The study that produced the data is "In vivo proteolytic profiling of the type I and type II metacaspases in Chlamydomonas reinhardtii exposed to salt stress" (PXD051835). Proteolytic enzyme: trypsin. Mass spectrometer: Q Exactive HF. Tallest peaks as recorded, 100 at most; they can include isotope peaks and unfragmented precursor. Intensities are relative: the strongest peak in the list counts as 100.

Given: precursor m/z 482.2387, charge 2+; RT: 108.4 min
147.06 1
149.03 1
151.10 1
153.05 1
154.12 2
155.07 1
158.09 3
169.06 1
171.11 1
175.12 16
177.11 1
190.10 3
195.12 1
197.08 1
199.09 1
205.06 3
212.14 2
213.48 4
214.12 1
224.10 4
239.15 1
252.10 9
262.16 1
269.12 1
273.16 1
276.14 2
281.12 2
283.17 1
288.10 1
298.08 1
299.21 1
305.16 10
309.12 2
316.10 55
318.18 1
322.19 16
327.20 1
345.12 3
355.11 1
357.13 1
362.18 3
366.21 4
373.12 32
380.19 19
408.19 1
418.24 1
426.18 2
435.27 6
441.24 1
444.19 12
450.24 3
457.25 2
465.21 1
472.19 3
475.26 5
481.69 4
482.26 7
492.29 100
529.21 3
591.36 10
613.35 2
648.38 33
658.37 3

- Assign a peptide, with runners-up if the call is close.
  (-17.03)-QGM(+15.99)GVGLFR 99%

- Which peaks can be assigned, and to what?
  158.09	y1-NH3
169.06	b2
171.11	internal GL
175.12	y1
205.06	internal GM(+15.99)
214.12	internal GVG
252.10	b3-CH4SO
288.10	a3
298.08	b3-H2O
305.16	y2-NH3
309.12	b4-CH4SO
316.10	b3
318.18	internal GLF
322.19	y2
327.20	internal GVGL
345.12	a4
355.11	b4-H2O
373.12	b4
408.19	b5-CH4SO
418.24	y3-NH3
435.27	y3
444.19	a5
450.24	p-CH4SO++
465.21	b6-CH4SO
472.19	b5
475.26	y4-NH3
492.29	y4
529.21	b6
591.36	y5
648.38	y6

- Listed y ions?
  y1, y2, y3, y4, y5 and y6.